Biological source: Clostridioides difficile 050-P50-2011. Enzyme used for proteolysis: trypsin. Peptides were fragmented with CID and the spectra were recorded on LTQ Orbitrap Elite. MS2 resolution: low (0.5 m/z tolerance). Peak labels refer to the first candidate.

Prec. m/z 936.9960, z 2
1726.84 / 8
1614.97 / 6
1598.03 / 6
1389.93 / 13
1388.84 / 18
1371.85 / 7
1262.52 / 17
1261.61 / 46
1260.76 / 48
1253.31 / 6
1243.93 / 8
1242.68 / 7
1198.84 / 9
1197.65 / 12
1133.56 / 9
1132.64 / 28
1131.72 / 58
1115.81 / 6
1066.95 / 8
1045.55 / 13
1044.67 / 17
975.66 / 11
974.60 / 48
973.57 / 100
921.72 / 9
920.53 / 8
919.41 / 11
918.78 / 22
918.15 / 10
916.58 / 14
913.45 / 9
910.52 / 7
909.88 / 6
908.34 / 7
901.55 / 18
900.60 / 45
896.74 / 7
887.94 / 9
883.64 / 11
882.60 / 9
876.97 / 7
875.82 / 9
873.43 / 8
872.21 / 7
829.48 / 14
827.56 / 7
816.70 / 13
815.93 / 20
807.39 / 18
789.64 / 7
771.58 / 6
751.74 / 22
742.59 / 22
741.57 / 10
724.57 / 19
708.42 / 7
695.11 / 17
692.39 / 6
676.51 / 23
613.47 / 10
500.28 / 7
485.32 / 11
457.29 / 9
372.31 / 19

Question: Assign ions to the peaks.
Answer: b3 (372.31) | a4 (457.29) | b4 (485.32) | y4-H2O (500.28) | b5 (613.47) | y6 (676.51) | y13²⁺ (695.11) | b6-H2O (724.57) | b6 (742.59) | y14²⁺ (751.74) | y7-H2O (771.58) | y7 (789.64) | b7 (829.48) | b8-H2O (882.60) | b8-NH3 (883.64) | b8 (900.60) | b8 13C (901.55) | y9 (973.57) | y9 13C (974.60) | y10 (1044.67) | y10 13C (1045.55) | y11 (1131.72) | y11 13C (1132.64) | b11 (1197.65) | b11 13C (1198.84) | y12-H2O (1242.68) | y12 (1260.76) | y12 13C (1261.61) | y13-NH3 (1371.85) | y13 (1388.84) | y13 13C (1389.93) | b16 (1726.84)

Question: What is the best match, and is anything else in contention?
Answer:
1. LEELKESAPSLSAEELK (prob. 0.99)

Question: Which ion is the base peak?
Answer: The peak at m/z 973.57 belongs to y9, i.e. the last 9 residues (PSLSAEELK), charge 1+.